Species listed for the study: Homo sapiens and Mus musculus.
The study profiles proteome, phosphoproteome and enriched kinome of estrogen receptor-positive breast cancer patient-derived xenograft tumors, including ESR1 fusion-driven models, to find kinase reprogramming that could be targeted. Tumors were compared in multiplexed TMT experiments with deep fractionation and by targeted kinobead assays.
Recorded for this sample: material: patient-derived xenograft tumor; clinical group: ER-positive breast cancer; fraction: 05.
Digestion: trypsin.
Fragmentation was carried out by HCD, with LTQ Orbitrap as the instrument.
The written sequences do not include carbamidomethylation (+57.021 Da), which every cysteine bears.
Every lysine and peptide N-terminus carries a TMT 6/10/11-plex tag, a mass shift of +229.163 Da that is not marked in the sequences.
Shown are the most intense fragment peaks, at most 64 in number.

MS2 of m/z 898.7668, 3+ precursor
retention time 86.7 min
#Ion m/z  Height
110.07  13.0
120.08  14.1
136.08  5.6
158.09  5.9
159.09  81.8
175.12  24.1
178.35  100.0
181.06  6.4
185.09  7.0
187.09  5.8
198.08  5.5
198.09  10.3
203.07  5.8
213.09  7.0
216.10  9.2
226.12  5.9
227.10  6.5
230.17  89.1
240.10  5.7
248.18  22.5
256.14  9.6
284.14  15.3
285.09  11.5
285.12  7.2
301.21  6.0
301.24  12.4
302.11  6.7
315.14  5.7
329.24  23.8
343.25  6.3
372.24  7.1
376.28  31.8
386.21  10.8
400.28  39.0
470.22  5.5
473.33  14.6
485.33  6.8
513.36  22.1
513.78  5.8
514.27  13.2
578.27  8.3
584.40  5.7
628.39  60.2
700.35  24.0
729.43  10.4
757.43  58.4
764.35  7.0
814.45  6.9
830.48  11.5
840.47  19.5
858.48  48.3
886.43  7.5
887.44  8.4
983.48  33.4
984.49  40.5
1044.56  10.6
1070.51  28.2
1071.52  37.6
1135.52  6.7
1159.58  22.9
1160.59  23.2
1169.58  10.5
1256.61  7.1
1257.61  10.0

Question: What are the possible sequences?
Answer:
1. VAIDETWDSQSVSPWWQQM[Oxidation]R (99%)

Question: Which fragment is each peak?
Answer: tag ion at 230.17; Imm-W at 159.09; b4 at 628.39; b5 at 757.43; b6 at 858.48; y7-CH4SO M+1 at 984.49; b2 at 400.28; y8-CH4SO M+1 at 1071.52; y7-CH4SO at 983.48; y8-CH4SO at 1070.51; y1 at 175.12; y5-CH4SO at 700.35; b1 at 329.24; b8 M+1 at 1160.59; b8 at 1159.58; b3 at 513.36; b6-H2O at 840.47; y4-CH4SO at 514.27; a1 at 301.24; a6 at 830.48; y3-CH4SO at 386.21; b7 at 1044.56; y9-CH4SO at 1169.58; a5 at 729.43; y10-CH4SO M+1 at 1257.61; y6-CH4SO M+1 at 887.44; y4 at 578.27; y6-CH4SO at 886.43; y10-CH4SO at 1256.61; y5 at 764.35; y1-NH3 at 158.09; int(PWW) at 470.22

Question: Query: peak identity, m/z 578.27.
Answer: Peak at m/z 578.27, assigned y4: the last 4 residues (QQMR), charge 1+.

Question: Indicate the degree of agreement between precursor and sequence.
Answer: Calculated m/z: 898.7655; error: +1.4 ppm.

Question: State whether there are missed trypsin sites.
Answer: No missed sites.

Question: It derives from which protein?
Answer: Rab3 GTPase-activating protein non-catalytic subunit (RAB3GAP2, Q9H2M9, Homo sapiens), residues 806 to 825 (shared; other genes: 1).